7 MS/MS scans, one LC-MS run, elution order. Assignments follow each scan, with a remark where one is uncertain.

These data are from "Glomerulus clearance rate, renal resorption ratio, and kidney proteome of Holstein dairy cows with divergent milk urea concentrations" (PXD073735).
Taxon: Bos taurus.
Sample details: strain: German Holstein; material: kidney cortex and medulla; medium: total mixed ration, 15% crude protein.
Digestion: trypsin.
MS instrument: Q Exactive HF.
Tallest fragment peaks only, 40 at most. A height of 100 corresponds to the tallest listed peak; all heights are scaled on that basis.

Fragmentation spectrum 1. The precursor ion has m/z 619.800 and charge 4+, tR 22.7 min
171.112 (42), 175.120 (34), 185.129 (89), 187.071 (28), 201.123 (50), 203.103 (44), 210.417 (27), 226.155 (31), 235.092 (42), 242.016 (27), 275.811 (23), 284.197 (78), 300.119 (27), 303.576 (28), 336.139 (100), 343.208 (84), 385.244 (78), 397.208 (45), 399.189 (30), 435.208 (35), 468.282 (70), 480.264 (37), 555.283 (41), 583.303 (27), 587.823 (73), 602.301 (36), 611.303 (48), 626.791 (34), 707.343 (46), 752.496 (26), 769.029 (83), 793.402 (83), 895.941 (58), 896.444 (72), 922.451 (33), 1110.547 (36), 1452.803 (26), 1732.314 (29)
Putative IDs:
#1 AVGEAQEPEKIAGGSEEGAGQHPAR at M+1 - 0.85
#2 AVGEAQ(deam)EPEKIAGGSEEGAGQHPAR - 0.05
PTMs: none
Elemental formula: C102H163N33O39
Explained intensity: 39%
Bonds covered: 9 of 24
Peaks accounted for (first sequence): 171.112 = b(2); 175.120 = y(1); 343.208 = y(3); 397.208 = y(8)^2+; 399.189 = y(12)^3+; 468.282 = PEKI internal; 480.264 = y(4); 626.791 = y(13)^2+; 769.029 = y(23)^3+; 793.402 = y(8); 895.941 = y(18)^2+; 896.444 = y(18)^2+ M+1; 922.451 = y(9)

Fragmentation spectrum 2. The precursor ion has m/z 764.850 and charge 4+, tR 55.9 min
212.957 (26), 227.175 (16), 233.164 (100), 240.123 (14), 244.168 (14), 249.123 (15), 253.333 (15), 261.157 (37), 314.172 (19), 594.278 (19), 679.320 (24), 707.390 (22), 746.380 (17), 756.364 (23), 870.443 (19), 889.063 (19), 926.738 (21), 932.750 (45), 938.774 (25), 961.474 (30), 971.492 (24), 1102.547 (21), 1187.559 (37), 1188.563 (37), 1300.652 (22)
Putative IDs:
#1 LFEGENEHLSSM(ox)NSYLSETYQEFRK at M+2 - 0.70
#2 LFEGEN(deam)EHLSSM(ox)NSYLSETYQEFRK at M+1 - 0.10
#3 LFEGENEHLSSM(ox)N(deam)SYLSETYQEFRK at M+1 - 0.05
Peaks accounted for (first sequence): 233.164 = a(2); 261.157 = b(2); 594.278 = y(9)^2+; 707.390 = y(5); 870.443 = y(6); 889.063 = y(22)^3+; 971.492 = y(7); 1187.559 = y(9); 1188.563 = y(9) M+1; 1300.652 = y(10)

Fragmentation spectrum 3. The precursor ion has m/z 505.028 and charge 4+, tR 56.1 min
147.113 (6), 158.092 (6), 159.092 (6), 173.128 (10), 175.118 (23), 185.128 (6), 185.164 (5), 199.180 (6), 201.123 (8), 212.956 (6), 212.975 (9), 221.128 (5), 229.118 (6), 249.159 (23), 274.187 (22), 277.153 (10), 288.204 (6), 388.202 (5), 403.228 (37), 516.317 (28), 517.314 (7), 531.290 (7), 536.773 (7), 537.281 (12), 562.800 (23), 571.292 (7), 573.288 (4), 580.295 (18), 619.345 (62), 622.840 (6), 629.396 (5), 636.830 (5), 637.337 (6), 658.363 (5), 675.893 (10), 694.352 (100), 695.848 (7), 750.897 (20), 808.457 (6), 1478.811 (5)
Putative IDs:
#1 RQLATLANM(ox)EKDLLQQK at M+1 - 0.65
Peaks accounted for: 147.113 = y(1); 277.153 = b(5)-17^2+; 403.228 = y(3); 516.317 = y(4); 629.396 = y(5); 636.830 = b(11)^2+; 637.337 = b(11)^2+ M+1; 694.352 = b(12)^2+; 750.897 = b(13)^2+

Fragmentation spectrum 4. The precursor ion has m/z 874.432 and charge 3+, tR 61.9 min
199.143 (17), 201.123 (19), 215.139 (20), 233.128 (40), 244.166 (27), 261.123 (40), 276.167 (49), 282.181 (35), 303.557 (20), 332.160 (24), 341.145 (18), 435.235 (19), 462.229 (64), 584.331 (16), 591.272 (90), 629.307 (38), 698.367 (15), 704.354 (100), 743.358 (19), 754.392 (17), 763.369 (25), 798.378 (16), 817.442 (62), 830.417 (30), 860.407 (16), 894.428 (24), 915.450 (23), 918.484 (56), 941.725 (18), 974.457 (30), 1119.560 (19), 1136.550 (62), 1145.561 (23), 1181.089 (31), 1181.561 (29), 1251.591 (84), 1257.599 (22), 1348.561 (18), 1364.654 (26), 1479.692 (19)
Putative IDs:
#1 YPALTKPENQDIDW(diox)TLLEGETR - 0.90
PTMs: dioxidation on W14
Elemental formula: C115H177N29O41
Explained intensity: 72%
Bonds covered: 13 of 21
Peaks accounted for: 215.139 = LT internal; 233.128 = a(2); 261.123 = b(2); 276.167 = y(2); 282.181 = PAL internal; 332.160 = b(3); 341.145 = PEN internal; 462.229 = y(4); 591.272 = y(5); 629.307 = b(11)^2+; 704.354 = y(6); 743.358 = b(13)^2+; 817.442 = y(7); 918.484 = y(8); 974.457 = y(16)^2+; 1136.550 = y(9); 1145.561 = y(19)^2+; 1181.089 = y(20)^2+; 1251.591 = y(10); 1257.599 = b(11); 1364.654 = y(11); 1479.692 = y(12)

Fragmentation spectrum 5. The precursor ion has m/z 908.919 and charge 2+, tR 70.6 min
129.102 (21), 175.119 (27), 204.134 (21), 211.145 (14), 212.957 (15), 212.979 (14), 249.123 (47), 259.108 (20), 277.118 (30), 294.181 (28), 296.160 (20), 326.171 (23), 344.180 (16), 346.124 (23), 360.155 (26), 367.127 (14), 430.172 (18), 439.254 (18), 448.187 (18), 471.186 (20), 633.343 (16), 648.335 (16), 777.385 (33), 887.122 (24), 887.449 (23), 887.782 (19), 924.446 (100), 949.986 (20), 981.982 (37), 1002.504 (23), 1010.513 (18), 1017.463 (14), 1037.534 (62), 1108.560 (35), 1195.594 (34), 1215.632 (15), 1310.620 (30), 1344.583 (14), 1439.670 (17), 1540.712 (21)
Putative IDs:
#1 EFTEDSAIFED(-h2o)GTVFK - 0.55
#2 EFTEDSAIFEDGT(-h2o)VFK - 0.30
Peaks accounted for (first sequence): 129.102 = y(1)-18; 249.123 = a(2); 259.108 = b(2)-18; 277.118 = b(2); 294.181 = y(2); 346.124 = TED internal; 360.155 = b(3)-18; 648.335 = y(6); 777.385 = y(7); 924.446 = y(8); 1037.534 = y(9); 1108.560 = y(10); 1195.594 = y(11); 1310.620 = y(12); 1439.670 = y(13); 1540.712 = y(14)

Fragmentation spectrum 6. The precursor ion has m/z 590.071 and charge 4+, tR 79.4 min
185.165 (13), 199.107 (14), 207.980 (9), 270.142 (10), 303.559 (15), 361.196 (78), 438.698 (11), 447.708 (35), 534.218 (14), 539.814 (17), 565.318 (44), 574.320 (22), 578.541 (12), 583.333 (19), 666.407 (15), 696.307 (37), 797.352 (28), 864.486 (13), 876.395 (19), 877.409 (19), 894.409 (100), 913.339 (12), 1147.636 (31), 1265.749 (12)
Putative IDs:
#1 DPALRLPTITSVVVPTGYDWR at M+1 - 0.90
PTMs: none
Elemental formula: C108H170N28O31
Explained intensity: 73%
Bonds covered: 7 of 20
Peaks accounted for: 199.107 = PT internal; 361.196 = y(2); 438.698 = y(7)-18^2+; 447.708 = y(7)^2+; 534.218 = PTGYD internal; 539.814 = b(10)^2+; 574.320 = b(11)-18^2+; 583.333 = b(11)^2+; 696.307 = y(5); 797.352 = y(6); 864.486 = b(8); 876.395 = y(7)-18; 894.409 = y(7); 1147.636 = b(11)-18

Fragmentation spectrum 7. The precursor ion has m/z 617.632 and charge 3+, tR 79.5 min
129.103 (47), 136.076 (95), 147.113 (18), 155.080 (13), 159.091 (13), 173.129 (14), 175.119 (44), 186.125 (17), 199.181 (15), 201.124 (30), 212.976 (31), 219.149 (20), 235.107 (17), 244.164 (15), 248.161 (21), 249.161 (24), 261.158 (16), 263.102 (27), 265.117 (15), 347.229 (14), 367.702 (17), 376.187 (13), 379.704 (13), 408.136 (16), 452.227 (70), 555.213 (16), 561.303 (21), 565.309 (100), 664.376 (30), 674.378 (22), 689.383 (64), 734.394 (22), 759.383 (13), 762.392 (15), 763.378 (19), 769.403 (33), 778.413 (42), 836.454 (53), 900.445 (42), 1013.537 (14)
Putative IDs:
#1 YEDFVVDGFNVLYNR at M+1 - 0.99
PTMs: none
Elemental formula: C86H120N20O26
Explained intensity: 37%
Bonds covered: 7 of 14
Peaks accounted for: 136.076 = immonium Y; 175.119 = y(1); 265.117 = a(2); 408.136 = b(3); 452.227 = y(3); 555.213 = b(4); 565.309 = y(4); 664.376 = y(5); 778.413 = y(6)